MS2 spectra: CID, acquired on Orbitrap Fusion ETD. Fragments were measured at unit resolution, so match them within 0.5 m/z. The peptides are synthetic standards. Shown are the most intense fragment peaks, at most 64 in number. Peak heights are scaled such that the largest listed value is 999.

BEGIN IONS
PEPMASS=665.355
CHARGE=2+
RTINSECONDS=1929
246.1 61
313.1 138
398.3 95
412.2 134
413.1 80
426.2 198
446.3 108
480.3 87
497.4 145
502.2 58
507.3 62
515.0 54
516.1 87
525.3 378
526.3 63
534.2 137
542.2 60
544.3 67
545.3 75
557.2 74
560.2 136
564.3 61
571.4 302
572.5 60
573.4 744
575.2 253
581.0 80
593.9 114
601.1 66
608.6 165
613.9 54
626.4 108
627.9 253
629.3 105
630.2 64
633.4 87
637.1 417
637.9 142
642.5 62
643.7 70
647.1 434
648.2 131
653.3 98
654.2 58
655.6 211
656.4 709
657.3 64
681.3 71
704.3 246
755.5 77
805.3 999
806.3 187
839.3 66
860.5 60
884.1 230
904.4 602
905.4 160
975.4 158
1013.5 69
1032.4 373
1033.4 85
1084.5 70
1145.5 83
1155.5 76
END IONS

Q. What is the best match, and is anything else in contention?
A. LALGAVTEEEAAR (confidence 99%)

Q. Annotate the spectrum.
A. y2 (246.1), a5 (398.3), b5 (426.2), y4 (446.3), b6-18 (507.3), b6 (525.3), b6+i (526.3), y5-18 (557.2), y11-18^2 (564.3), y11^2 (573.4), y5 (575.2), b7 (626.4), prec-18^2 (656.4), y6 (704.3), b8 (755.5), y7 (805.3), y7+i (806.3), y8 (904.4), y8+i (905.4), y9 (975.4), b10 (1013.5), y10 (1032.4), y10+i (1033.4), b11 (1084.5), y11 (1145.5), b12 (1155.5)

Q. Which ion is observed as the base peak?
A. m/z 805.3 is y7: the last 7 residues (TEEEAAR), charge 1+.